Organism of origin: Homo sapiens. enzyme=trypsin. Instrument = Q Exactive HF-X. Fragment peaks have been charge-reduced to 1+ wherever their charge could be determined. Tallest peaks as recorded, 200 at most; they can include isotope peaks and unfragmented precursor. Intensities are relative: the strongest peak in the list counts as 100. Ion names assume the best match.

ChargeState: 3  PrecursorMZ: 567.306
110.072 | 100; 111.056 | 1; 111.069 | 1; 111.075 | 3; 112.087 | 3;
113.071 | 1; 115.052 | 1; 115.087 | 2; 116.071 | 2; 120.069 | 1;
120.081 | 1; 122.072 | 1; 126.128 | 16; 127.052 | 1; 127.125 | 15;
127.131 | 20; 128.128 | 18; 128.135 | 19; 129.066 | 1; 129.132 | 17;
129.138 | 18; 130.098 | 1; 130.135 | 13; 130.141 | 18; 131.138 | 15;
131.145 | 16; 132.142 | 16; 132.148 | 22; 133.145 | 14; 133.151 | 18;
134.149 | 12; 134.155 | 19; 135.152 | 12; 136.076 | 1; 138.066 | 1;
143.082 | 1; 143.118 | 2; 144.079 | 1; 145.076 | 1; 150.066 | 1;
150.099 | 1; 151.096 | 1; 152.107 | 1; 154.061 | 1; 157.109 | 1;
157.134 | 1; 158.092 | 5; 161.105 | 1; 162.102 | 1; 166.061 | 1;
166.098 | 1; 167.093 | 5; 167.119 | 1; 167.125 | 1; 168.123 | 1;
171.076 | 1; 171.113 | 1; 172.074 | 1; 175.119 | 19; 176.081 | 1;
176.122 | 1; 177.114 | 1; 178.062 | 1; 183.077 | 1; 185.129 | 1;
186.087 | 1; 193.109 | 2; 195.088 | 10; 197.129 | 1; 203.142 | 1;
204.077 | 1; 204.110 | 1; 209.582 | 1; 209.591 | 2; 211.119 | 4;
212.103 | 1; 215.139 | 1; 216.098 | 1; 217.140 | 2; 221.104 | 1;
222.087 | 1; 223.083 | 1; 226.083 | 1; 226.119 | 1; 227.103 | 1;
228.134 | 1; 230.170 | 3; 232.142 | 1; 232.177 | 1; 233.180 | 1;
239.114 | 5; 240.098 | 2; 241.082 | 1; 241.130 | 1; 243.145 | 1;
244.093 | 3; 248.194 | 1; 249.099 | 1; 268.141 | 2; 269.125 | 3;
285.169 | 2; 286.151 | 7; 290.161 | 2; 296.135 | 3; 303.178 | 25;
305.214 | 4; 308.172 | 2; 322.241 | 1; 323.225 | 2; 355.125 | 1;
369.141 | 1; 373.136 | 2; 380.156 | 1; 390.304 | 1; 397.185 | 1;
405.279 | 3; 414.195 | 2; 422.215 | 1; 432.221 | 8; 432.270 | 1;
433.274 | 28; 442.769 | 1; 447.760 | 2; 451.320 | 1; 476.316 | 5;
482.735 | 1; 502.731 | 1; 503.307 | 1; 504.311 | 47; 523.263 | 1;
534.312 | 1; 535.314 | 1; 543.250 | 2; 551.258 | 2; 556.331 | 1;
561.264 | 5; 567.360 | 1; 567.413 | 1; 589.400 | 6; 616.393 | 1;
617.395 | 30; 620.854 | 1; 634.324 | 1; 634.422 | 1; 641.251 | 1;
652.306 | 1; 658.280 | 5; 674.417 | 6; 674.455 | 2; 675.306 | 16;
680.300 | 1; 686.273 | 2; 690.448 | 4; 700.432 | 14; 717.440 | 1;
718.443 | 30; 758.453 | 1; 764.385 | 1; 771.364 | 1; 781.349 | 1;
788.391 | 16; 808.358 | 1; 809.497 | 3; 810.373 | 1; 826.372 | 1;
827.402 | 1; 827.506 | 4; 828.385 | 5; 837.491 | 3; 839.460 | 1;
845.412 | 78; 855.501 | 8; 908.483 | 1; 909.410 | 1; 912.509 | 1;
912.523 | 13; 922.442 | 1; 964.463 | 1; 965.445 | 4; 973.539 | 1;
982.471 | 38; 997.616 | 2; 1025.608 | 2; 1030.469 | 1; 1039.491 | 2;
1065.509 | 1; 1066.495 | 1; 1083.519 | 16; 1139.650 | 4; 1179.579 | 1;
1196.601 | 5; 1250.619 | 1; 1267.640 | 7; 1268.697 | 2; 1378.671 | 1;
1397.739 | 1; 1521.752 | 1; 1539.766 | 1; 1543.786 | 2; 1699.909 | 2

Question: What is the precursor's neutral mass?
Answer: With 1.00728 as the proton mass, (m/z − 1.00728) × 3 = 1698.896 Da.

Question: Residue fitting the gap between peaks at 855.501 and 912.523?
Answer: Gap of 57.022 observed, consistent with residue mass 57.021 for glycine (G).

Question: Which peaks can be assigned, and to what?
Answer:
y1: 175.119
y2: 303.178
y3: 432.221
y4: 561.264
y5: 675.306
y6: 788.391
y7: 845.412
y8: 982.471
y9: 1083.519
y10: 1196.601
y11: 1267.640
y11^2: 634.324
b1: 433.274
b2: 504.311
b3: 617.395
b4: 718.443
b5: 855.501
b6: 912.523
b7: 1025.608
b8: 1139.650
b9: 1268.697
b10: 1397.739
y1-18: 157.109
y1-17: 158.092
y2-18: 285.169
y2-17: 286.151
y4-18: 543.250
y5-17: 658.280
y6-17: 771.364
y7-18: 827.402
y7-17: 828.385
y8-18: 964.463
y8-17: 965.445
y8-18^2: 482.735
y9-18: 1065.509
y9-17: 1066.495
y10-17: 1179.579
y11-17: 1250.619
b4-18: 700.432
b5-18: 837.491
b6-18^2: 447.760
a1: 405.279
a2: 476.316
a3: 589.400
a4: 690.448
a5: 827.506
a7: 997.616
precursor: 1699.909
internal GL-28: 143.118
internal AL-28: 157.134
internal HG-28: 167.093
internal GL: 171.113
internal AL: 185.129
internal HG: 195.088
internal LT-18: 197.129
internal TH-28: 211.119
internal LT: 215.139
internal NE-28: 216.098
internal TH-18: 221.104
internal NE-18: 226.083
internal LN: 228.134
internal TH: 239.114
internal NE: 244.093
internal THG: 296.135
internal HGL: 308.172
internal NEE-18: 355.125
internal NEE: 373.136
internal HGLN: 422.215
immonium H: 110.072
immonium R-17: 112.087
tag ion: 305.214
tag reporter: 126.128
tag reporter: 127.125
tag reporter: 127.131
tag reporter: 128.128
tag reporter: 128.135
tag reporter: 129.132
tag reporter: 129.138
tag reporter: 130.135
tag reporter: 130.141
tag reporter: 131.138
tag reporter: 131.145
tag reporter: 132.142
tag reporter: 132.148
tag reporter: 133.145
tag reporter: 133.151
tag reporter: 134.149
tag reporter: 134.155
tag reporter: 135.152
immonium H M+1: 111.075
y1 M+1: 176.122

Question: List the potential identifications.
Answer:
  [TMTpro]-QALTHGLNEEQR	99%

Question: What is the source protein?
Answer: Importin-7 (IPO7, O95373), residues 978 to 989.

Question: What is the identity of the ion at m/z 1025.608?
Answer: m/z 1025.608 is identified as b7, representing the first 7 residues (QALTHGL), charge 1+.

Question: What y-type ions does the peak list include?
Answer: y1, y2, y3, y4, y5, y6, y7, y8, y9, y10 and y11.